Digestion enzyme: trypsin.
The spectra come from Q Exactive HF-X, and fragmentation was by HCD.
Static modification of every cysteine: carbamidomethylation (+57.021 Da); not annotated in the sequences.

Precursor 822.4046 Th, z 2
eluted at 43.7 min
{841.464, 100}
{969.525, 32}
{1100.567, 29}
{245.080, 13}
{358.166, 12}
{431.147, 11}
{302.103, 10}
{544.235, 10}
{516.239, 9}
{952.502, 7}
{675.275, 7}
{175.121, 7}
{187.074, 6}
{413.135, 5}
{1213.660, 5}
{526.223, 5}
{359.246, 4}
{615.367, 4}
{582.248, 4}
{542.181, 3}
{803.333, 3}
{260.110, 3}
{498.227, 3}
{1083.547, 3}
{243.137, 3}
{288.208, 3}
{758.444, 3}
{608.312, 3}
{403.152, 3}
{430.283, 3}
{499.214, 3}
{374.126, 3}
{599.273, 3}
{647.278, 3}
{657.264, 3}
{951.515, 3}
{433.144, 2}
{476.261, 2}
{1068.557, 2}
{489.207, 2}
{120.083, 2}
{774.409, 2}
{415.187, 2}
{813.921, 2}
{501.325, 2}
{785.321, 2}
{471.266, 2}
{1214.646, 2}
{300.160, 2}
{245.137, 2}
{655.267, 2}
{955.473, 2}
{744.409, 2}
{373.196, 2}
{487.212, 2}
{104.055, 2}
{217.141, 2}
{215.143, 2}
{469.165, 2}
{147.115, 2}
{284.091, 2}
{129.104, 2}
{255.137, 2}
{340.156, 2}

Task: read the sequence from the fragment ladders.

Precursor: m/z 822.4046; charge: 2+; neutral mass: 1642.795 Da.

In the y series, reading runs from the C-terminus and begins at water plus a proton (19.018):
y1 175.121: +156.103 = R
y2 288.208: +113.087 = L/I
y3 359.246: +71.038 = A
y4 430.283: +71.037 = A
y5 501.325: +71.042 = A
y6 615.367: +114.042 = N
y7 744.409: +129.042 = E
y8 841.464: +97.055 = P
y9 969.525: +128.061 = Q
y10 1100.567: +131.042 = M
y11 1213.660: +113.093 = L/I
Delta mass, final y ion to intact peptide (MH+): 430.14 = a gap of unknown composition

b series, N-terminal end first, starting from the mass of a proton (1.007):
b(n) 187.074: +186.067 = a gap consistent with W, or A + D, or E + G
b(n) 302.103: +115.029 = D
b(n) 431.147: +129.044 = E
b(n) 544.235: +113.088 = L/I
b(n) 675.275: +131.040 = M
b(n) 803.333: +128.058 = Q

Together the steps give <186.067>DELMQPENAAALR, with each open stretch written as its mass. L = Leu or Ile.

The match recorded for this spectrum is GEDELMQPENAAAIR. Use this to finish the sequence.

- GE: calculated 186.064, observed 186.067
The peptide's calculated mass is 1642.762 Da.

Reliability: near certain
Ions assigned:
y8 841.464
y9 969.525
y10 1100.567
internal ED 245.080
internal DEL 358.166
b4 431.147
b3 302.103
b5 544.235
a5 516.239
y9-NH3 952.502
b6 675.275
y1 175.121
b2 187.074
b4-H2O 413.135
y11 1213.660
b5-H2O 526.223
y3 359.246
y6 615.367
b7 803.333
internal MQ 260.110
y10-NH3 1083.547
internal EL 243.137
y2 288.208
a4 403.152
y4 430.283
internal EDE 374.126
a6 647.278
b6-H2O 657.264
y9-H2O 951.515
y9-H2O²⁺ 476.261
internal DELM 489.207
y5 501.325
b7-H2O 785.321
internal LM 245.137
y7 744.409
internal LMQ 373.196
internal EDEL 487.212
M immonium 104.055
internal LM-CO 217.141
internal EL-CO 215.143
b3-H2O 284.091
internal DEL-H2O 340.156